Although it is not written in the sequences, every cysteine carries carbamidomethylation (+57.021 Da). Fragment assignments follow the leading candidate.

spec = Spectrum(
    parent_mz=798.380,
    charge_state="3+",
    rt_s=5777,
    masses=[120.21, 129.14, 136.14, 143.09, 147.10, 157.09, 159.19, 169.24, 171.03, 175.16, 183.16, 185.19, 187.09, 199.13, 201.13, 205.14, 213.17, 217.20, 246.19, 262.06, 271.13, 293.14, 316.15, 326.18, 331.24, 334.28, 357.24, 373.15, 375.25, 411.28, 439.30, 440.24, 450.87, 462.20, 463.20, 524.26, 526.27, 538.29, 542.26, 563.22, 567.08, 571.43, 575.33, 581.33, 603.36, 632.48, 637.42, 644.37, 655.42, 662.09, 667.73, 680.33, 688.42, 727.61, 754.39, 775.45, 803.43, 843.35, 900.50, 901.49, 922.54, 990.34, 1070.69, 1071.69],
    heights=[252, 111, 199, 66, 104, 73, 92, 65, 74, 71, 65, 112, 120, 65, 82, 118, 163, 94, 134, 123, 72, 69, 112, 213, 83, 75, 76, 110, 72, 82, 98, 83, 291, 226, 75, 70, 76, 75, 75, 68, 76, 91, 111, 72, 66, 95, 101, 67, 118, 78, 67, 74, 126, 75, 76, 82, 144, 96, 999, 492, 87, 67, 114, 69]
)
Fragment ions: y1 +K 147.10; y2 +V 246.19; y3 +E 375.25; y4 +S 462.20; y5 +I 575.33; y6 +L 688.42; y7 +D 803.43; y8 +P 900.50; y8^2 450.87; y10 +GL 1070.69; b2 +VS 187.09; b7 680.33; b8 +Y 843.35; b9 +F 990.34; y1-H2O 129.14; y3-H2O 357.24; a2 159.19; immonium F 120.21; immonium Y 136.14; y4+i 463.20; y8+i 901.49; y10+i 1071.69
Possible identities:
* VSGGSYEYFEGM[Oxidation]GLPDLISEVK: 99%
Formula: C107H161N23O37S
Bond coverage: 13 of 21
Precursor neutral mass: 2392.118 Da

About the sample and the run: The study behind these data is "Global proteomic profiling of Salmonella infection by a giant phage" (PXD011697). The sample derives from Salmonella phage SPN3US. Sample conditions: material: cells; medium: M9CA medium with glucose. Proteins were cut into peptides with trypsin. Acquisition was done on Orbitrap Fusion Lumos. The fragment scans are low resolution (about ±0.5 m/z).